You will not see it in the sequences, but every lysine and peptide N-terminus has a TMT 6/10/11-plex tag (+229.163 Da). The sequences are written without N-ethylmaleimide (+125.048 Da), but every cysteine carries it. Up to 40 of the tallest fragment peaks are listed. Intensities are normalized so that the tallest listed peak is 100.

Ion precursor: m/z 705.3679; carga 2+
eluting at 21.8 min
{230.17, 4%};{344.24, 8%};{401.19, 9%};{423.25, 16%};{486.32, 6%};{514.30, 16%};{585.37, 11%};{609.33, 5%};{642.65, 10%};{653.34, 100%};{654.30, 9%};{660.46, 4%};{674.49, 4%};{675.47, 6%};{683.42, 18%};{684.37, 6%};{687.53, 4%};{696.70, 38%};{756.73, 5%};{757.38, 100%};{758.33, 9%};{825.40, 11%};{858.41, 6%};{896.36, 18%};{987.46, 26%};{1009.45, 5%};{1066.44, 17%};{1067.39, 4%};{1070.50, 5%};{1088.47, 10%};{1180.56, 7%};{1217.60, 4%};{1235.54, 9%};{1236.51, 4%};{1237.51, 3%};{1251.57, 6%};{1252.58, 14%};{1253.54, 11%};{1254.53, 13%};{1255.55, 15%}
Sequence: NGLAGDTETFR (0.99)
Elemental formula: C57[13C]4H97N16[15N]O21
Theoretical neutral mass: 1408.7149 Da
Bonds covered: 9 of 10
From protein: Chondroitin sulfate proteoglycan 4 (Cspg4, Q8VHY0)
Position in protein: 2271-2281
Organism: Mus musculus
Observed mass: 1408.721 Da
Order not fixed by the main ion series: G5-D6
Labelled peaks: 344.24 b1, 401.19 b2, 423.25 y3, 486.32 a3, 514.30 b3, 585.37 b4, 653.34 y5, 654.30 y5 iso1, 696.70 precursor-H2O(2+), 757.38 b6, 758.33 b6 iso1, 825.40 y7, 858.41 b7, 896.36 y8, 987.46 b8, 1009.45 y9, 1066.44 y10, 1067.39 y10 iso1, 1070.50 b9-H2O, 1088.47 b9, 1217.60 b10-H2O, 1235.54 b10, 1236.51 b10 iso1

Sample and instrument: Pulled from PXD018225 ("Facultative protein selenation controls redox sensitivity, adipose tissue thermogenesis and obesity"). Material from Mus musculus was analysed. The peptides come from proteins digested with trypsin. MS/MS on LTQ Orbitrap Velos, fragmentation by CID. Low-resolution MS/MS; allow 0.5 m/z on fragment masses.